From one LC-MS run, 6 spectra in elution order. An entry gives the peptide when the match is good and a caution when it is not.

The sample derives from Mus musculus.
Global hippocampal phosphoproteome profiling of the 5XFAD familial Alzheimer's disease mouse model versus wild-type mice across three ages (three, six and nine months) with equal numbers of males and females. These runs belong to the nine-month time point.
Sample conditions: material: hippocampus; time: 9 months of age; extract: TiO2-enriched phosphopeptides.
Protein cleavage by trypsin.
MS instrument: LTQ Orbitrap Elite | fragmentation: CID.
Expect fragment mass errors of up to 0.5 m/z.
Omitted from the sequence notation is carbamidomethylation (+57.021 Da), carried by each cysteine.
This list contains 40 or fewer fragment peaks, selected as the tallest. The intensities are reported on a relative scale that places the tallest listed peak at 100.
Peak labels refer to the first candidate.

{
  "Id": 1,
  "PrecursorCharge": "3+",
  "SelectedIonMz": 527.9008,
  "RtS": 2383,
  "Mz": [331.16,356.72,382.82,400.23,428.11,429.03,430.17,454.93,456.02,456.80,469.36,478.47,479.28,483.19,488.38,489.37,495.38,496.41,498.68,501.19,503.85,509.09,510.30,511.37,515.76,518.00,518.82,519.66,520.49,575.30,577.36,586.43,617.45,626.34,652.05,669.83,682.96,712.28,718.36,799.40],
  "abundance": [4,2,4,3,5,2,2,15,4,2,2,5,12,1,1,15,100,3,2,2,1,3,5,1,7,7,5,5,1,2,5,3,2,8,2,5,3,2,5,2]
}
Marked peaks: 331.16 -> y(3), 712.28 -> y(6), 799.40 -> y(7), 400.23 -> y(7)^2, 586.43 -> y(11)^2, 626.34 -> b(11)^2, 682.96 -> b(12)^2, 718.36 -> b(13)^2, 479.28 -> b(13)^3, 509.09 -> b(4)-NH3, 454.93 -> b(9)-H3PO4^2, 495.38 -> p-H3PO4^3
Top hit: RSS[Phospho]DGSLSHEDLAK (prob. 0.60) / RS[Phospho]SDGSLSHEDLAK (prob. 0.40)

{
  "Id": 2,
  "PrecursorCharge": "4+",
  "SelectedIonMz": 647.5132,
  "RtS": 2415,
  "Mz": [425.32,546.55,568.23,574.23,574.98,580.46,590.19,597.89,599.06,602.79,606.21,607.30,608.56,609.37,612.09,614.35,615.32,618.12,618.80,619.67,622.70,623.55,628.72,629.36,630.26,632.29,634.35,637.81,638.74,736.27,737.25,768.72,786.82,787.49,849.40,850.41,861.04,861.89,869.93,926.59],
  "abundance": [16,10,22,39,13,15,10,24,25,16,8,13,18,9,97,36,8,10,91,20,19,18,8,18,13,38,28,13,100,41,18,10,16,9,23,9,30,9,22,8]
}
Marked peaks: 607.30 -> y(5), 736.27 -> y(6), 849.40 -> y(7), 425.32 -> y(7)^2, 768.72 -> b(13)^2, 869.93 -> b(15)^2, 926.59 -> b(16)^2, 590.19 -> y(5)-NH3, 612.09 -> b(11)-H3PO4^2 or b(16)-H2O^3, 737.25 -> y(6) 13C, 850.41 -> y(7) 13C
Top hit: KNDGVKESS[Phospho]ES[Phospho]TNTTIEDEDTK (prob. 0.20) / KNDGVKES[Phospho]SES[Phospho]TNTTIEDEDTK (prob. 0.20) / KNDGVKES[Phospho]S[Phospho]ESTNTTIEDEDTK (prob. 0.15) / KNDGVKESSES[Phospho]T[Phospho]NTTIEDEDTK (prob. 0.05)

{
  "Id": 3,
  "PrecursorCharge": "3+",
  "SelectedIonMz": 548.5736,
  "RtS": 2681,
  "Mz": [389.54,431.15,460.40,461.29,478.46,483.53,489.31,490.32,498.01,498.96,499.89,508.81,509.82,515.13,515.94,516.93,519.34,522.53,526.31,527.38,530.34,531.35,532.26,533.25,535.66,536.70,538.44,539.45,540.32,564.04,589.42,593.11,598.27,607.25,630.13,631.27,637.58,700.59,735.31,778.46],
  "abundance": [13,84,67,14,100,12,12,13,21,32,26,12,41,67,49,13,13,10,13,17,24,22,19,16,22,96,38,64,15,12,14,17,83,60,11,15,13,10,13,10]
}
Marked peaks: 431.15 -> y(4), 631.27 -> y(6), 778.46 -> y(7), 607.25 -> b(11)^2, 735.31 -> b(14)^2, 526.31 -> y(5)-H2O, 598.27 -> b(11)-H2O^2
Top hit: GET[Phospho]PVNSTM[Oxidation]SIGQAR (prob. 0.50) / GETPVNS[Phospho]TM[Oxidation]SIGQAR (prob. 0.35) / GETPVNST[Phospho]M[Oxidation]SIGQAR (prob. 0.05)

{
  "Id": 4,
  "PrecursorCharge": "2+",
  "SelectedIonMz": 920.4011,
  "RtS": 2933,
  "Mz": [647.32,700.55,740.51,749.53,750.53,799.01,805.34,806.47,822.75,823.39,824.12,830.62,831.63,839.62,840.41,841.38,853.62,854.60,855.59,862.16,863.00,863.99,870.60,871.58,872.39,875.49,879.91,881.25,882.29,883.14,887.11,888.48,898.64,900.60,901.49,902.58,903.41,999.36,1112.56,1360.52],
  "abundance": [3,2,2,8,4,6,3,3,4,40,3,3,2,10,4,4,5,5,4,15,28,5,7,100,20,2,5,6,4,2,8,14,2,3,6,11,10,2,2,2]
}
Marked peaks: 647.32 -> y(5), 999.36 -> y(8), 1112.56 -> y(9), 1360.52 -> y(11), 749.53 -> y(12)^2, 799.01 -> y(13)^2, 841.38 -> b(7), 898.64 -> b(8), 901.49 -> y(8)-H3PO4, 823.39 -> b(7)-H2O, 881.25 -> b(8)-NH3, 871.58 -> p-H3PO4^2, 882.29 -> b(8)-NH3 13C
Top hit: NEVHTM[Oxidation]LGQS[Phospho]TEEIR (prob. 0.90) / NEVHTM[Oxidation]LGQST[Phospho]EEIR (prob. 0.05)
Formula: C71H119N22O31PS
Share of listed intensity explained: 50%

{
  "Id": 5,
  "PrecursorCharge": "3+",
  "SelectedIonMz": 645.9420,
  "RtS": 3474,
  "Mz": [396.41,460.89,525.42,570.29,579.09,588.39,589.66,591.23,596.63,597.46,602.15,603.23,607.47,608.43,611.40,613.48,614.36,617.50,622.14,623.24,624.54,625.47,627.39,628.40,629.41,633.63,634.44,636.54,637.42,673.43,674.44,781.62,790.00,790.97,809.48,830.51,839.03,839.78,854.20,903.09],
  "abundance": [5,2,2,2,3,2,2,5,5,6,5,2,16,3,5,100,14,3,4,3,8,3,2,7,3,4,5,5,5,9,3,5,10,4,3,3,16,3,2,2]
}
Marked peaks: 525.42 -> y(8)^2, 673.43 -> y(10)^2, 839.03 -> y(13)^2, 903.09 -> y(14)^2, 591.23 -> b(5), 624.54 -> y(10)-H3PO4^2, 790.00 -> y(13)-H3PO4^2, 613.48 -> p-H3PO4^3
Top hit: MKDTDS[Phospho]EEEIREAFR (prob. 0.98)
Formula: C76H123N22O33PS
Share of listed intensity explained: 52%

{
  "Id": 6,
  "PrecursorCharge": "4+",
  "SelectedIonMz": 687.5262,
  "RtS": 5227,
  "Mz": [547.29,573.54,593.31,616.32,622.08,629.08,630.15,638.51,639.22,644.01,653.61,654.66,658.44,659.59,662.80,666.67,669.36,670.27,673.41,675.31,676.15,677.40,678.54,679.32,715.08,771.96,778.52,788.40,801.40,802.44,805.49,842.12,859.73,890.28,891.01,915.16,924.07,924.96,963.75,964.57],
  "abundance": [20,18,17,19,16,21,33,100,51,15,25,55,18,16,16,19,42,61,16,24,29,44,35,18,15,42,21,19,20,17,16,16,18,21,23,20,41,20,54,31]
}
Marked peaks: 547.29 -> y(4), 676.15 -> y(5), 805.49 -> y(6), 859.73 -> y(13)^2, 924.07 -> y(14)^2, 675.31 -> b(7), 788.40 -> b(8), 630.15 -> b(12)^2, 778.52 -> b(14)^2
Top hit: GGNVFEALIQDDS[Phospho]EEEEEEEENR (prob. 0.90)
Formula: C108H164N29O53P
Share of listed intensity explained: 20%